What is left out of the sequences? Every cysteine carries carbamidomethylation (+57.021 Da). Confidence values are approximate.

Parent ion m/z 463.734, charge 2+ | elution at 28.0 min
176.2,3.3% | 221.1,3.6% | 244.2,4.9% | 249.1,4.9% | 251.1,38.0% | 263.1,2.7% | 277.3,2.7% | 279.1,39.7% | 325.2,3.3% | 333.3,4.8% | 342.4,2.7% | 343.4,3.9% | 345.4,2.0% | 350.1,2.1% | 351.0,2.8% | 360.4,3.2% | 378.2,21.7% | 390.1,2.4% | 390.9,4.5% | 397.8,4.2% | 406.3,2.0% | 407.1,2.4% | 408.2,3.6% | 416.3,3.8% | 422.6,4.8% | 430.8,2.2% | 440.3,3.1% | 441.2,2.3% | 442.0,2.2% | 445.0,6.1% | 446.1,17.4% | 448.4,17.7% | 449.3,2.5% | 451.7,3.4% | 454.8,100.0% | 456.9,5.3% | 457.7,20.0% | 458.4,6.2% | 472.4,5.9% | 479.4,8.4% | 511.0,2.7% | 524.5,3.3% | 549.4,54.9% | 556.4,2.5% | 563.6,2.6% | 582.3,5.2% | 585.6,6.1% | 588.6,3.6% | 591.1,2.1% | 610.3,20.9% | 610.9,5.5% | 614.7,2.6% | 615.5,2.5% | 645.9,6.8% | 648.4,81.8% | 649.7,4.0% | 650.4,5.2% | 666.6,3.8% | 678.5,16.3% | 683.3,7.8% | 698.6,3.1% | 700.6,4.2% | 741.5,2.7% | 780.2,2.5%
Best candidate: DYVTGFPK
Match confidence: firm
Other possibilities: none
Modified residues: none; Measured neutral mass: 925.453 Da; Residues the ladder does not order: D1-Y2, G5-F6, P7-K8
Annotation: y2 = 244.2, a2 = 251.1, b2 = 279.1, b3 = 378.2, y4 = 448.4, y4 iso1 = 449.3, parent-H2O 2+ = 454.8, b4 = 479.4, y5 = 549.4, y6 = 648.4, b6 = 683.3

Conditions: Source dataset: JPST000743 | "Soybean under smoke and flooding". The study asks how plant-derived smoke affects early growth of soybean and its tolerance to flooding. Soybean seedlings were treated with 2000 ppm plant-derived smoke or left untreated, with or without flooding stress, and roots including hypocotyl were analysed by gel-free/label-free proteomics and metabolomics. The protease used was trypsin. Mass spectrometer used: LTQ Orbitrap. Fragment masses are of low resolution, good to about 0.5 m/z.